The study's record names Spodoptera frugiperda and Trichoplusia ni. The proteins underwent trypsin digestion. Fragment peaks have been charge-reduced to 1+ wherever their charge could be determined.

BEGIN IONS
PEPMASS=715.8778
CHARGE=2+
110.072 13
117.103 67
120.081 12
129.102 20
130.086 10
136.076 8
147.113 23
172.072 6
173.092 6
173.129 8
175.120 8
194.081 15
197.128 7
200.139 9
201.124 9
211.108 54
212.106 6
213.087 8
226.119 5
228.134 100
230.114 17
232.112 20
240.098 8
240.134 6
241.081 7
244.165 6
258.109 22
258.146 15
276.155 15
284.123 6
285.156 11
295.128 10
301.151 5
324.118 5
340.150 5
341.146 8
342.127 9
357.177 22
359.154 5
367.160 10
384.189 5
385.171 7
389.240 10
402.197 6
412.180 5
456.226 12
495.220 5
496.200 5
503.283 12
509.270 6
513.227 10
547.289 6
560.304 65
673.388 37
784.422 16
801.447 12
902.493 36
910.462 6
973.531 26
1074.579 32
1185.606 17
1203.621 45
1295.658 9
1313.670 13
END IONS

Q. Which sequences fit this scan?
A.
- VQETATQIGNLEK, 99%

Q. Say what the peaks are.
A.
y1: 147.113
y2: 276.155
y3: 389.240
y4: 503.283
y5: 560.304
y6: 673.388
y7: 801.447
y8: 902.493
y9: 973.531
y10: 1074.579
y11: 1203.621
b2: 228.134
b3: 357.177
y1-H2O: 129.102
y1-NH3: 130.086
y2-H2O: 258.146
y7-NH3: 784.422
y11-H2O: 1185.606
y12-H2O: 1313.670
b2-NH3: 211.108
b3-NH3: 340.150
b9-H2O: 910.462
a2: 200.139
internal GN: 172.072
internal TA: 173.092
internal TQ: 230.114
internal QE-H2O: 240.098
internal QE: 258.109
internal IGN: 285.156
internal ATQ: 301.151
internal QET-H2O: 341.146
internal QET: 359.154
internal TATQ: 402.197